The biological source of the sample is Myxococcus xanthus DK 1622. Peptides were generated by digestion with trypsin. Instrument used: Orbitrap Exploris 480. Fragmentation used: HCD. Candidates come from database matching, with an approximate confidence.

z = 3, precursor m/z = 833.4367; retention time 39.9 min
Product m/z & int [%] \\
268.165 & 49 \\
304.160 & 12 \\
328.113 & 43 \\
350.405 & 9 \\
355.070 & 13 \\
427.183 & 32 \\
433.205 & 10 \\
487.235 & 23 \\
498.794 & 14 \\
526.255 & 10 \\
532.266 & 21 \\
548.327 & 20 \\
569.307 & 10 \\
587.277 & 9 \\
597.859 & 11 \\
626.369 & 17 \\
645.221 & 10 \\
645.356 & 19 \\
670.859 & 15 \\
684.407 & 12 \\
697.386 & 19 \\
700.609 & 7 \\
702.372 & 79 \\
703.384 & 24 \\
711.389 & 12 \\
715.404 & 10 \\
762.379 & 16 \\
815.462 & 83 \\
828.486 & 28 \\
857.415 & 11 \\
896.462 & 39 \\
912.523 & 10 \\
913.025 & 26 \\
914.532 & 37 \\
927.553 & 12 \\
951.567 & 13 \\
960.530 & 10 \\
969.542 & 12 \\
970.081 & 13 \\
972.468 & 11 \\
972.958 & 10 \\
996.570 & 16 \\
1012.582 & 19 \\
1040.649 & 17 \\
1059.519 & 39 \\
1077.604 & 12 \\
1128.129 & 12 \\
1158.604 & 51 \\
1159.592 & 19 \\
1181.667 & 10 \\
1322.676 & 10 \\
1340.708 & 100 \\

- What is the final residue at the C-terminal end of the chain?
  R, arginine.

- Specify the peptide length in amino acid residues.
  24 residues.

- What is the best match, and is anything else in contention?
  VAGPLMAAGQYVPDDVVIGIVEER - secure, 99%

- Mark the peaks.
  268.165 = internal GPL, 304.160 = y2, 328.113 = internal PDD, 427.183 = internal VPDD, 433.205 = y3, 498.794 = y9-NH3++, 532.266 = y4, 569.307 = b6, 645.356 = y5, 670.859 = y12++, 702.372 = y6, 711.389 = b8, 815.462 = y7, 896.462 = b10, 914.532 = y8, 996.570 = y9-NH3, 1059.519 = b11, 1158.604 = b12, 1322.676 = y12-H2O, 1340.708 = y12

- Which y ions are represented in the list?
  y2, y3, y4, y5, y6, y7, y8 and y12.

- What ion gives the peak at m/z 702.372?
  The identity of the m/z 702.372 peak is y6: the last 6 residues (GIVEER), charge 1+.

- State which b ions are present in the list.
  b6, b8, b10, b11 and b12.

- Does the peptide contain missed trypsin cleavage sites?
  No missed cleavages.